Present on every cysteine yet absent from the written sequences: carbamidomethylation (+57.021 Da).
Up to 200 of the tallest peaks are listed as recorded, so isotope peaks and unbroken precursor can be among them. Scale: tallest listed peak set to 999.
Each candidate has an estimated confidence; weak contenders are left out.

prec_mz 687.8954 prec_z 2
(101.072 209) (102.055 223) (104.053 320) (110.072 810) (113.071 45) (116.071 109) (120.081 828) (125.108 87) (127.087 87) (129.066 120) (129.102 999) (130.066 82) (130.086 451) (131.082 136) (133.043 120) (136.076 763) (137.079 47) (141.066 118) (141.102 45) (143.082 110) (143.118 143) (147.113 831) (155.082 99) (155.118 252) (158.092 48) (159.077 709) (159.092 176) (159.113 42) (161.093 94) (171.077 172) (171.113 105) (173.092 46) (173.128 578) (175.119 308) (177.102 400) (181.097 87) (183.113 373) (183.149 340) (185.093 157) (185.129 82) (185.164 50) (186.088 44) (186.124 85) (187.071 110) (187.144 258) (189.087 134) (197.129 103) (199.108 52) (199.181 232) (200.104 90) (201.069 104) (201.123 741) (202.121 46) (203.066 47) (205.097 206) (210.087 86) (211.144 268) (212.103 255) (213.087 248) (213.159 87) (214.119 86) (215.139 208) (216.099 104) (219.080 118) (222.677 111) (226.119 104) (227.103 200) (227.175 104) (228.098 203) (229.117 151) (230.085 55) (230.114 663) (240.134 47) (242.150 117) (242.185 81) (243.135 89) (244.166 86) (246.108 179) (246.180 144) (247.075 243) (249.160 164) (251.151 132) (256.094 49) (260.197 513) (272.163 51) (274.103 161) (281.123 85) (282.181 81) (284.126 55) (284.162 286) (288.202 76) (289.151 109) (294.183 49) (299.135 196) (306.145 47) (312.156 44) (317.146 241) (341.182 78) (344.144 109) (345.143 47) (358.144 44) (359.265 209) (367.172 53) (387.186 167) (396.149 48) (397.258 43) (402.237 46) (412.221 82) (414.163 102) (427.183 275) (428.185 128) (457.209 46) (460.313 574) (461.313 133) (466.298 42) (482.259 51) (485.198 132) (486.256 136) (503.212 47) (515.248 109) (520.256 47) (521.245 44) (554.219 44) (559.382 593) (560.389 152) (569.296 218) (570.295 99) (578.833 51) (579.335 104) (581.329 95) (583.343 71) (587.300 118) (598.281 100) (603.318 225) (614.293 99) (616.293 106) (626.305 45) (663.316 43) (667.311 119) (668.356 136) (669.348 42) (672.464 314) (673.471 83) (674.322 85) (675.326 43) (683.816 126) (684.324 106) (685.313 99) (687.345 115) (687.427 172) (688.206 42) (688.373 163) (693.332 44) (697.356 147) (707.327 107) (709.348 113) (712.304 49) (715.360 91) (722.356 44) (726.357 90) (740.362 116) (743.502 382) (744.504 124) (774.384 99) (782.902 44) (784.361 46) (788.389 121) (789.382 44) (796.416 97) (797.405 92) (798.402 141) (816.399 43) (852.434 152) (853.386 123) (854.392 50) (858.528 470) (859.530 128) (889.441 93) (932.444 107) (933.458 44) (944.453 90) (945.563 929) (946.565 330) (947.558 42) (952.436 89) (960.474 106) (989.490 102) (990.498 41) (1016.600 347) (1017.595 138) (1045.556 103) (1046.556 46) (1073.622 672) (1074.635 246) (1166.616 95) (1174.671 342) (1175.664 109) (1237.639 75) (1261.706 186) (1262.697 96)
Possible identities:
1. LSTGASDAIVTVLK (very high)
Calculated monoisotopic mass: 1373.7766 Da | Share of listed intensity explained: 41% | Bonds covered: 13 of 13 | Protein's organism: Homo sapiens
Fragment annotation: 147.113 (y1); 260.197 (y2); 359.265 (y3); 460.313 (y4); 559.382 (y5); 672.464 (y6); 743.502 (y7); 858.528 (y8); 945.563 (y9); 1016.600 (y10); 1073.622 (y11); 1174.671 (y12); 1261.706 (y13); 201.123 (b2); 129.102 (y1-H2O); 130.086 (y1-NH3); 242.185 (y2-H2O); 578.833 (y12-H2O(2+)); 183.113 (b2-H2O); 284.162 (b3-H2O); 341.182 (b4-H2O); 412.221 (b5-H2O); 685.313 (b8-H2O); 798.402 (b9-H2O); 173.128 (a2); 212.103 (internal-TGA-H2O); 216.099 (internal-GAS); 228.098 (internal-STG-H2O); 230.114 (internal-TGA); 246.108 (internal-STG); 256.094 (internal-ASD-H2O); 274.103 (internal-ASD); 317.146 (internal-STGA); 345.143 (internal-ASDA); 387.186 (internal-SDAI); 461.313 (y4 13C); 560.389 (y5 13C); 673.471 (y6 13C); 744.504 (y7 13C); 859.530 (y8 13C); 946.565 (y9 13C); 1017.595 (y10 13C); 1175.664 (y12 13C)

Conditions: Origin (species): Homo sapiens. The sample: material: liver tissue; method: LC-MS/MS, Q Exactive HF. Precursors were fragmented using HCD.